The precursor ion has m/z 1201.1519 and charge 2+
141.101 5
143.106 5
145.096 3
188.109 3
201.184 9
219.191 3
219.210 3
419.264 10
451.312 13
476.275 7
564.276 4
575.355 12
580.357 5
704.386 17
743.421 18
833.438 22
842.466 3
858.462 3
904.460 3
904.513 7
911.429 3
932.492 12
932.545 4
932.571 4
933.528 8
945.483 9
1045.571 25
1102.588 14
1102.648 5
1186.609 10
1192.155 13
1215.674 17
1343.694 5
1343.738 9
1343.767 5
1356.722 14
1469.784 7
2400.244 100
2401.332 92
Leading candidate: [iTRAQ8plex]-NGVEEVLGLGALSDYEK[iTRAQ8plex] (secure)
Modifications: an iTRAQ 8-plex tag on the N-terminus and an iTRAQ 8-plex tag on K17
Chemical formula: C92[13C]14H173N25[15N]2O35
Intensity explained: 44%
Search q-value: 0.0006
Precursor neutral mass: 2400.289 Da
Peak annotations: {"y1": 451.312, "b2": 476.275, "b3": 575.355, "y2": 580.357, "b4": 704.386, "y3": 743.421, "b5": 833.438, "y4": 858.462, "b6": 932.492, "y5": 945.483, "b7": 1045.571, "b8": 1102.588, "y8": 1186.609, "prec-H2O^2": 1192.155, "b9": 1215.674, "b11": 1343.738, "y10": 1356.722, "y11": 1469.784}

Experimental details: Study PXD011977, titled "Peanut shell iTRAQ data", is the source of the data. The sample was taken from Arachis hypogaea. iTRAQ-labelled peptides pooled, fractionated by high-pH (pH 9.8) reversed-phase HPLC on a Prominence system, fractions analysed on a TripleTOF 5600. Sample details: run type: fraction series; material: shell; extract: high-pH reversed-phase peptide fraction; itraq channels: mixed treatment conditions. Peptides were produced with trypsin as the protease. Acquisition instrument: TripleTOF 5600.